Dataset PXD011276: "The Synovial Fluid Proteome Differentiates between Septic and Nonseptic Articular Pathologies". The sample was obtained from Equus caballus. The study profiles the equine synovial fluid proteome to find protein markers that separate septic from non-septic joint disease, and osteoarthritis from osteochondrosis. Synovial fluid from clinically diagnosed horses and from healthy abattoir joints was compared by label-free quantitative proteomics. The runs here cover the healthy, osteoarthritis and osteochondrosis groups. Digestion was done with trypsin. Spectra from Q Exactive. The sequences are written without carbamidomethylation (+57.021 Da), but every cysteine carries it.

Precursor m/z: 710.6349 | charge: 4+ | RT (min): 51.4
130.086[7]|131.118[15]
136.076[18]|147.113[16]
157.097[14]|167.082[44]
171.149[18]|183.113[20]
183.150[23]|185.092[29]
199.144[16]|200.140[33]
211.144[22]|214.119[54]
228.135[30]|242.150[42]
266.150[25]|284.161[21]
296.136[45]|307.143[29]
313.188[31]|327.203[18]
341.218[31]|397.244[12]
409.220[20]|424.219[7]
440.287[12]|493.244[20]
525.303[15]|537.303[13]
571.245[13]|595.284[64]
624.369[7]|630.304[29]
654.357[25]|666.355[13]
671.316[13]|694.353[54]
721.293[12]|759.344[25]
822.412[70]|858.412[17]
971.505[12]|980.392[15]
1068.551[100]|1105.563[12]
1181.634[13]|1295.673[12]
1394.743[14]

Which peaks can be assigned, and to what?
mz,ion
147.113,y1 +K
307.143,y2 +C
493.244,y4 +SV
630.304,y5 +H
759.344,y6 +E
858.412,y7 +V
971.505,y8 +I
1068.551,y9 +P
1181.634,y10 +L
1295.673,y11 +N
1394.743,y12 +V
296.136,b3 +TGH
409.220,b4 +I
595.284,b6 +GE
694.353,b7 +V
822.412,b8 +Q
1105.563,b11 +PSV
130.086,y1-17
666.355,a7
157.097,int(PS-28)
167.082,int(PS-18)
171.149,int(VV-28)
183.150,int(LP-28)
185.092,int(PS)
199.144,int(VV)
200.140,int(VQ-28)
211.144,int(LP)
214.119,int(VN)
228.135,int(VQ)
242.150,int(LQ)
266.150,int(PSV-18)
284.161,int(PSV)
313.188,int(VVN)
327.203,int(QVV)
341.218,int(VLQ)
397.244,int(PSVL)
440.287,int(VLQV)
525.303,int(PSVLQ)
624.369,int(PSVLQV)

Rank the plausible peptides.
TGHIGEVQPSVLQVVNLPIVEHSVCK (secure, 99%)

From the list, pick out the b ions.
b3, b4, b6, b7, b8 and b11.

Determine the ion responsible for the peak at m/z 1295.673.
At m/z 1295.673: y11, corresponding to the last 11 residues (NLPIVEHSVCK), charge 1+.

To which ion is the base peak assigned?
Ion: y9. m/z: 1068.551. Corresponds to the last 9 residues (PIVEHSVCK), charge 1+.